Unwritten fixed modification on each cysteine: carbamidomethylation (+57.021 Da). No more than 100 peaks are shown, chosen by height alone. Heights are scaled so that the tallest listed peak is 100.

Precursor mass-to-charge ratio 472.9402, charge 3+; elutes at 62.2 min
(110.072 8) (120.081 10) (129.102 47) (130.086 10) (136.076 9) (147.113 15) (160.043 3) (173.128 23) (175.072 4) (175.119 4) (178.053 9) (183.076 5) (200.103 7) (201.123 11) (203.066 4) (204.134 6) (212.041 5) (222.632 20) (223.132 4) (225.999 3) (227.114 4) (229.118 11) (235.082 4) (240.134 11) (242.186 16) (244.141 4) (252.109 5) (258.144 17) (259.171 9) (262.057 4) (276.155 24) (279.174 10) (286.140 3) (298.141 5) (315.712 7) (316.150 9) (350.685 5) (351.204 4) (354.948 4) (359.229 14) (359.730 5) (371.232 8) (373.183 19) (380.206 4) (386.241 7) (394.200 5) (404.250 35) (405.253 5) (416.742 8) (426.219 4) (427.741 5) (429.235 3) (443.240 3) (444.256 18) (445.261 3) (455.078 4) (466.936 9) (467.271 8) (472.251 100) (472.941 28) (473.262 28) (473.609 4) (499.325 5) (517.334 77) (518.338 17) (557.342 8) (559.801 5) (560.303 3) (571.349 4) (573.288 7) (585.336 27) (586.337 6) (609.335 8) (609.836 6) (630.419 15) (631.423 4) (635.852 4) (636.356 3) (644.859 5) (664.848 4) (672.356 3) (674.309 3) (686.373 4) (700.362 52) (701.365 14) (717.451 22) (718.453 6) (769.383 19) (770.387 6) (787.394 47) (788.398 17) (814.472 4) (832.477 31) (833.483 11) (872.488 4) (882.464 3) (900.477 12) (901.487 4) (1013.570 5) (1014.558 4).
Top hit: SREVIDSIIKEK, 99%
Modifications: none
Molecular formula: C61H109N17O21
Theoretical neutral mass: 1415.7984 Da
Share of listed intensity explained: 68%
Source protein: Histidine ammonia-lyase (HAL, P42357)
Protein positions: 149-160
Organism: Homo sapiens
Measured neutral mass: 1415.799 Da
Identified fragments:
129.10,y1-H2O
130.09,y1-NH3
147.11,y1
173.13,internal SI-CO
175.07,internal DS-CO
201.12,internal SI
203.07,internal DS
227.11,b2-NH3
229.12,internal EV
242.19,internal IK
244.14,b2
258.14,y2-H2O
259.17,y4²⁺
276.16,y2
298.14,internal IDS-H2O
315.71,y5²⁺
316.15,internal IDS
350.69,b6²⁺
359.23,y6²⁺
359.73,y6²⁺ M+1
373.18,b3
386.24,y3-H2O
394.20,b7²⁺
404.25,y3
405.25,y3 M+1
416.74,y7²⁺
429.24,internal IDSI
466.94,p-H2O³⁺
467.27,p-H2O³⁺ M+1
472.94,p³⁺
499.33,y4-H2O
517.33,y4
518.34,y4 M+1
557.34,a5
585.34,b5
586.34,b5 M+1
630.42,y5
631.42,y5 M+1
635.85,b11²⁺
636.36,b11²⁺ M+1
700.36,b6
701.37,b6 M+1
717.45,y6
718.45,y6 M+1
769.38,b7-H2O
770.39,b7-H2O M+1
787.39,b7
788.40,b7 M+1
814.47,y7-H2O
832.48,y7
833.48,y7 M+1
872.49,a8
882.46,b8-H2O
900.48,b8
901.49,b8 M+1
1013.57,b9

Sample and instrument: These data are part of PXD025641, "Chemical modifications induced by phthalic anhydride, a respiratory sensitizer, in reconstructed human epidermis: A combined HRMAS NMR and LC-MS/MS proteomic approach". Organism of origin: Homo sapiens. Conditions of this sample: material: reconstructed human epidermis. Enzyme used for proteolysis: trypsin. The measurements were made on Q Exactive HF.